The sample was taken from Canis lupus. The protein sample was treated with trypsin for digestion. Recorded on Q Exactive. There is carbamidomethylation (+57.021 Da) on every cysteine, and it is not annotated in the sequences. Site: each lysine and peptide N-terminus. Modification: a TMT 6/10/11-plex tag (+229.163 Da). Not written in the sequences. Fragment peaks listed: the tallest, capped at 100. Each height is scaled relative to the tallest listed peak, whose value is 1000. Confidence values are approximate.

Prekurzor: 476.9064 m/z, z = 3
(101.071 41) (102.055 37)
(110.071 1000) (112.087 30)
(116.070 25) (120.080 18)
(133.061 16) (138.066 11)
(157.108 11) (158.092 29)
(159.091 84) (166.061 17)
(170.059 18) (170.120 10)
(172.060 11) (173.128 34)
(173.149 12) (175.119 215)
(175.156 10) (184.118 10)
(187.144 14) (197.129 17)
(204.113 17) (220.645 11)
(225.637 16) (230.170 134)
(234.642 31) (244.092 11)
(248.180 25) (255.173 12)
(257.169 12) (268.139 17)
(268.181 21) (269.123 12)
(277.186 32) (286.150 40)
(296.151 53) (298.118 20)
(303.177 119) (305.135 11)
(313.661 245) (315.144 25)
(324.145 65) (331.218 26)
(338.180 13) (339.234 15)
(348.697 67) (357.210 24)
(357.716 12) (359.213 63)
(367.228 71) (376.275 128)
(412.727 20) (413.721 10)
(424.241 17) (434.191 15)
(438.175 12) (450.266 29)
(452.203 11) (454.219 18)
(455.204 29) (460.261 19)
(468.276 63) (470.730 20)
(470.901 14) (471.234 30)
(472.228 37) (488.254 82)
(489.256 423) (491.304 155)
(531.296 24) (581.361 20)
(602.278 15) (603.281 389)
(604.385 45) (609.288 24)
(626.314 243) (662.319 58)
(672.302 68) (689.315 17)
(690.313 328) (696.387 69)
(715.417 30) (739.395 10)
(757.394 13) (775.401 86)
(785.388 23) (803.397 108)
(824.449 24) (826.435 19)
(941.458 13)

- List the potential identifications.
  EEDSIHWQR
Certainty: high
Other contenders: -

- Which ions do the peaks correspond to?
    110.071 imm H
  489.256 y3
  603.281 b3
  690.313 b4
  313.661 y4(2+)
  626.314 y4
  175.119 y1
  230.170 tag ion
  303.177 y2
  803.397 b5
  775.401 a5
  159.091 imm W
  488.254 b2
  672.302 b4-18
  324.145 int(HW)
  359.213 b1
  662.319 a4
  296.151 int(HW-28)
  101.071 imm Q
  286.150 y2-17
  102.055 imm E
  472.228 y3-17
  471.234 y7(2+)
  112.087 imm R-17
  158.092 y1-17
  331.218 a1
  315.144 int(WQ)
  609.288 y4-17
  785.388 b5-18
  470.730 b6(2+)
  460.261 a2
  826.435 y6
  470.901 prec-18(3+)
  941.458 y7
  338.180 int(SIH)
  452.203 int(HWQ)
  157.108 y1-18
  739.395 y5
  413.721 y6(2+)

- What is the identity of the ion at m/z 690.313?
  It is b4 at m/z 690.313: the first 4 residues (EEDS), charge 1+.

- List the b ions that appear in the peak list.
  b1, b2, b3, b4, b5 and b6.

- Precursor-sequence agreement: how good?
  The mass error is -1.6 ppm, as the calculated m/z is 476.9072.